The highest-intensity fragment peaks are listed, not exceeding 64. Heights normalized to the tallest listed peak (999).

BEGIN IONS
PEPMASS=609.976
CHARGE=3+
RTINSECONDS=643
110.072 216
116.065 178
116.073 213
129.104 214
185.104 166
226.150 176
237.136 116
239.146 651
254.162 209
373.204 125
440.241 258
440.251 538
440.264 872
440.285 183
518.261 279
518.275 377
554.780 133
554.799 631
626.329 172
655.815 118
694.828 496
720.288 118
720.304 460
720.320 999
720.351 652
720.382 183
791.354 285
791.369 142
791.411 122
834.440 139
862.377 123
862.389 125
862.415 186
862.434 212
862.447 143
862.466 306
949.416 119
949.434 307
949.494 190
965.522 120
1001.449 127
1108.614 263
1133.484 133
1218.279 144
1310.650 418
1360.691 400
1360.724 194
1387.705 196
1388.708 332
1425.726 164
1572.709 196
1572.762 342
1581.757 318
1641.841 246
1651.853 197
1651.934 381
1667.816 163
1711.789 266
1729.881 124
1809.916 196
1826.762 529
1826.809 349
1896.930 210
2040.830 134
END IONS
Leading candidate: VRFDSDAASPRGEPRAP (confidence 99%)
Molecular formula: C77H122N26O26
Monoisotopic mass: 1826.9024 Da
Matched intensity: 46%
Taxon: Homo sapiens
Residues the ladder does not order: V1-R2, S5-D6, P10-R11, G12-E13, P14-R15
Annotated peaks:
116.073,y1
440.264,y4
626.329,y6
440.241,y8++
1108.614,y11
554.799,y11++
1310.650,y13
655.815,y13++
1425.726,y14
1572.762,y15
518.275,b4
720.320,b6
791.369,b7
862.415,b8
949.434,b9
1388.708,b13
694.828,b13++
1641.841,b15
862.447,y8-NH3
949.494,y9-NH3
1711.789,y16-NH3
239.146,b2-NH3
254.162,int(PR)

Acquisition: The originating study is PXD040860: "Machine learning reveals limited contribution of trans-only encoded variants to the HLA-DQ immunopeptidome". Taxonomy: Homo sapiens. Conditions of this sample: run type: fraction series; strain: IHW09031; material: HLA-homozygous B lymphoblastoid cells; medium: RPMI with 15% fetal bovine serum and sodium pyruvate; extract: HLA-DQ-bound peptides (SPVL3 antibody affinity eluate); fraction: RP-HPLC fraction 18. No protease step here; the peptides were measured undigested. Data were collected on TripleTOF 5600.